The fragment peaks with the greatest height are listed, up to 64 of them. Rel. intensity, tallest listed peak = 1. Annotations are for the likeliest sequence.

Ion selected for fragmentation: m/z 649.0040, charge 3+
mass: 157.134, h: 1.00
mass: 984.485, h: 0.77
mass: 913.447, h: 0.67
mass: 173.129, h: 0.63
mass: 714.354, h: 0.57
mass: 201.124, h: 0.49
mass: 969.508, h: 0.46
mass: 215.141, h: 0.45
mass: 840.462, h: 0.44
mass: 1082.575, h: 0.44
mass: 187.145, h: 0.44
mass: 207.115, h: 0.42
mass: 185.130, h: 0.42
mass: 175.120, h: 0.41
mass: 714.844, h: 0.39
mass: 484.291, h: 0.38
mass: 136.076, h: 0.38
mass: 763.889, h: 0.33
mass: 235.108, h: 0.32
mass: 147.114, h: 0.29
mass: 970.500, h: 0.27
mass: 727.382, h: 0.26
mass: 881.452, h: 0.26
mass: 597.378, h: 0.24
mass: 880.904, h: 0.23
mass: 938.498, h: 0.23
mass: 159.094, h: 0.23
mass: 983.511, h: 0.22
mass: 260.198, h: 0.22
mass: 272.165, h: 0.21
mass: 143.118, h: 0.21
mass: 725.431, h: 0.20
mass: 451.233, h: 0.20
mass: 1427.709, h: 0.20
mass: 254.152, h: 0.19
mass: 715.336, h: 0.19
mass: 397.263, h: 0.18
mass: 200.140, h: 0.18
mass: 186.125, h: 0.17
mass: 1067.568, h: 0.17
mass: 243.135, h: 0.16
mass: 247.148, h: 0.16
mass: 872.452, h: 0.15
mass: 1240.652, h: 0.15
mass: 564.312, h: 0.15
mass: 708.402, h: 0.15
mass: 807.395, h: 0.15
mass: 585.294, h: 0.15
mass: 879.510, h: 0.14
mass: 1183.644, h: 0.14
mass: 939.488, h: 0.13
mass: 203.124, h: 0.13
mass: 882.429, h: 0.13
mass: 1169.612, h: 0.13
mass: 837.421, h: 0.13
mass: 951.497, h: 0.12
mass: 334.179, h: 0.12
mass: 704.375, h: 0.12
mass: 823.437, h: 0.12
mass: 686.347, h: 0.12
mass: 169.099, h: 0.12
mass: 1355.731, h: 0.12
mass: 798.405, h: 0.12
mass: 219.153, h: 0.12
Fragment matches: 136.08 (Imm-Y); 157.13 (a2); 175.12 (y1); 185.13 (b2); 254.15 (b3-H2O); 272.17 (b3); 334.18 (internal SFV); 451.23 (y3); 564.31 (y4); 714.35 (y12++); 727.38 (y5); 763.89 (y13++); 837.42 (y14++); 913.45 (y7); 984.49 (y8); 1169.61 (y9); 1427.71 (y12)
Match: AISFVGSNK(cam)AGEYIFER (strong)
Calculated mass: 1943.9741 Da
Error: +8.2 ppm
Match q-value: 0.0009
From protein: Methylmalonate-semialdehyde/malonate-semialdehyde dehydrogenase [acylating], mitochondrial (ALDH6A1, Q02252)
Organism: Homo sapiens
Neutral mass: 1943.990 Da

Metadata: Sample origin: Homo sapiens. Recorded for this sample: material: kidney biopsy, formalin-fixed paraffin-embedded; clinical group: focal segmental glomerulosclerosis (children). Digestion: trypsin. How were the spectra acquired? On Q Exactive HF, using HCD.